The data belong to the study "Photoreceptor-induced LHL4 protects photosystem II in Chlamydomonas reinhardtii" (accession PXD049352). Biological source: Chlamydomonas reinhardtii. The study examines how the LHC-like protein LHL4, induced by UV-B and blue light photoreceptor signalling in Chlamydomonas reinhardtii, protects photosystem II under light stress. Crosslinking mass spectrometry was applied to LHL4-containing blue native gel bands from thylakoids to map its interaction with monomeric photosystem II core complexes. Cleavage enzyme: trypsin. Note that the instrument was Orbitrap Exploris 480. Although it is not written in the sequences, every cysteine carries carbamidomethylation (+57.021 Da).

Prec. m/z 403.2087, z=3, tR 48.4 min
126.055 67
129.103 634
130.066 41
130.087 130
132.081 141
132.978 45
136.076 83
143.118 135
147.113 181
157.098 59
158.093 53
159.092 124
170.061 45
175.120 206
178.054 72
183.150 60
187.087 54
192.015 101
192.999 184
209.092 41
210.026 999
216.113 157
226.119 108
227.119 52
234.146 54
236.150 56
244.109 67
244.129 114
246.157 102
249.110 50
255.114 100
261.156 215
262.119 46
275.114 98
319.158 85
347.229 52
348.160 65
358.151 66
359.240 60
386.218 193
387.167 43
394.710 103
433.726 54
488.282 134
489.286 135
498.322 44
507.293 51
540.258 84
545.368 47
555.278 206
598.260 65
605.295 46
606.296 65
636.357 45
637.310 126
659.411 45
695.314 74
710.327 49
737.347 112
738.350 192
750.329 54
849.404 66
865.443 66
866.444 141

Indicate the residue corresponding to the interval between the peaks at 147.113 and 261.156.
That is a gap of 114.043, so it matches asparagine (N) (residue mass 114.043).

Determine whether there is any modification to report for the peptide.
No, there is none to report.

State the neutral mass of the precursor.
The calculation (m/z − 1.00728) × 3 returns 1206.604 Da.

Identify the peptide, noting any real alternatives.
{"VGWKDDFVNK": 0.99}

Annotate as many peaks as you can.
a2 (129.103), y1-17 (130.087), y1 (147.113), b2 (157.098), imm W (159.092), y2-17 (244.129), y2 (261.156), y4-18 (489.286), y4 (507.293), y5-17 (605.295), y6 (737.347), y7 (865.443)